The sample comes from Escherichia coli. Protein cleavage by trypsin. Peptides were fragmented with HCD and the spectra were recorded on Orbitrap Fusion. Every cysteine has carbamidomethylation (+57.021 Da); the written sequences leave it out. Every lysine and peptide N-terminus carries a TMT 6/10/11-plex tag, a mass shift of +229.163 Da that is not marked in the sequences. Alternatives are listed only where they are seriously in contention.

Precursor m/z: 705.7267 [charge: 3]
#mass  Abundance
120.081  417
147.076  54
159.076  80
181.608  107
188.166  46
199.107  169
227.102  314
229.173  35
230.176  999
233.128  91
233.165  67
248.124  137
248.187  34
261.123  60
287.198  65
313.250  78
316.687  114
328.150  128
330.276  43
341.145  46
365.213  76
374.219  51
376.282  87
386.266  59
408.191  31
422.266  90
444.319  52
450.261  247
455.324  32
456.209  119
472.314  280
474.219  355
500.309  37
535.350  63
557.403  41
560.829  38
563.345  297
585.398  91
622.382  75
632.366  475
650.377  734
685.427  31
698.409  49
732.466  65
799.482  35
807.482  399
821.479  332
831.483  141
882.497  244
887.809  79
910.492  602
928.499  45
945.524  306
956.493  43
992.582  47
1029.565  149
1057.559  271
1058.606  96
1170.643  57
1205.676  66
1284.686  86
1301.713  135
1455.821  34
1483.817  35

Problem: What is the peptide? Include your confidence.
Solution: GYLSPYFINKPETGA
Confidence: 99%

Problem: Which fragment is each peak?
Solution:
- b4+, 650.377
- b6+, 910.492
- b4-H2O+, 632.366
- imm(F), 120.081
- y5+, 474.219
- b10++, 821.479
- internal-PE, 227.102
- y7+, 945.524
- b3+, 563.345
- b7+, 1057.559
- b2+, 450.261
- a6+, 882.497
- internal-PE-CO, 199.107
- a7+, 1029.565
- y6+, 831.483
- y3+, 248.124
- internal-PET, 328.150
- y5-H2O+, 456.209
- y8+, 1058.606
- internal-PY-CO, 233.128
- internal-INK, 585.398
- a2+, 422.266
- b9+, 1284.686
- internal-TG, 159.076
- a4+, 622.382
- y9+, 1205.676
- internal-FINK, 732.466
- a3+, 535.350
- internal-PY, 261.123
- b8+, 1170.643
- y2+, 147.076
- internal-NKPE, 698.409
- internal-PYFINK, 992.582
- y7-NH3+, 928.499
- internal-PYF, 408.191

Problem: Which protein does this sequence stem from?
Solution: Chaperonin GroEL (groEL, P0A6F7), residues 198 to 212.

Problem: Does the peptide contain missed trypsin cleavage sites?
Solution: The peptide contains none.

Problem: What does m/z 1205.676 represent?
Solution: m/z: 1205.676 | Ion: y9+ | Description: the last 9 residues (FINKPETGA), charge 1+